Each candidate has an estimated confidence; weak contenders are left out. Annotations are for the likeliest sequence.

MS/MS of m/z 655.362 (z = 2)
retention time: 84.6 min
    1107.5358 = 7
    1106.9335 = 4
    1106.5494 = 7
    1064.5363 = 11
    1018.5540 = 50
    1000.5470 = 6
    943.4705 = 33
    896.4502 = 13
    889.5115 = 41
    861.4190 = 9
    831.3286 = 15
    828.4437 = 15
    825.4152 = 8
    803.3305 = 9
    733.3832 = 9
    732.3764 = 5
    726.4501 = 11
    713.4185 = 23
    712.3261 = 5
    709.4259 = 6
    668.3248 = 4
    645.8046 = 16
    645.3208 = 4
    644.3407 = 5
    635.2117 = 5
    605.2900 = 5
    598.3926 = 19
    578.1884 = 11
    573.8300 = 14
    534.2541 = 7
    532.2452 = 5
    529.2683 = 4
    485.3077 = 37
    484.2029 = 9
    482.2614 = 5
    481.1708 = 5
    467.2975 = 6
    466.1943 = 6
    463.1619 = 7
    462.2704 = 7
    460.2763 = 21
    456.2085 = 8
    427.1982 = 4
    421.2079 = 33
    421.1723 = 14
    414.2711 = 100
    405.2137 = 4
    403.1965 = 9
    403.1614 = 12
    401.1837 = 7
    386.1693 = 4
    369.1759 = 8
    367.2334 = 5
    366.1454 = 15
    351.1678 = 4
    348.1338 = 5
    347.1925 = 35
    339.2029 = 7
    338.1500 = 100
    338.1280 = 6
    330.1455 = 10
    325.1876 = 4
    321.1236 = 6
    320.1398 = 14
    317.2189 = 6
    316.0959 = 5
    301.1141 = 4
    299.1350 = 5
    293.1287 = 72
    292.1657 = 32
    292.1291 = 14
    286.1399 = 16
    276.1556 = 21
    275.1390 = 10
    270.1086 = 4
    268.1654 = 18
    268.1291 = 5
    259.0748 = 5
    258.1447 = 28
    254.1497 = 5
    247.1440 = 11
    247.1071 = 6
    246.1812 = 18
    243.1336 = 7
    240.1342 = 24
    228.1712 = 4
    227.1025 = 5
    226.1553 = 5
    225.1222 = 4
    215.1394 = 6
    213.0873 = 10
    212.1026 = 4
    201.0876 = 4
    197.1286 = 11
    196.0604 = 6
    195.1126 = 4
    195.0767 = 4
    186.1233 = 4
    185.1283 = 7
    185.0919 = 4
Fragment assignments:
246.1812: y2
317.2189: y3
414.2711: y4
485.3077: y5
598.3926: y6
726.4501: y7
889.5115: y8
1018.5540: y9
573.8300: y10(2+)
292.1657: b2
421.2079: b3
712.3261: b5
825.4152: b6
896.4502: b7
1064.5363: b9
228.1712: y2-H2O
709.4259: y7-NH3
1000.5470: y9-H2O
275.1390: b2-NH3
403.1965: b3-H2O
240.1342: int. APA
268.1654: int. PAV
339.2029: int. APAV
403.1614: int. EYQ-H2O
405.2137: int. YQI
421.1723: int. EYQ
534.2541: int. EYQI
Possible sequences:
1. YKEYQIAPAVK (0.99)
Calculated mass: 1308.7078 Da
Share of listed intensity explained: 40%
Backbone bonds with an ion: 9 of 10
From protein: Sulfite reductase, dissimilatory-type, gamma subunit (dsrC-1, Q8K5F4)
Observed mass: 1308.709 Da
Termini: one end was not made by the enzyme

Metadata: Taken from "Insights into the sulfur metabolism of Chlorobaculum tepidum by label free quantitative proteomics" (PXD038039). This sample is of Chlorobaculum tepidum TLS origin. Sample conditions: material: whole cell lysate; time: 20 hours post incubation. Protease used: trypsin. Fragment ions were generated by HCD.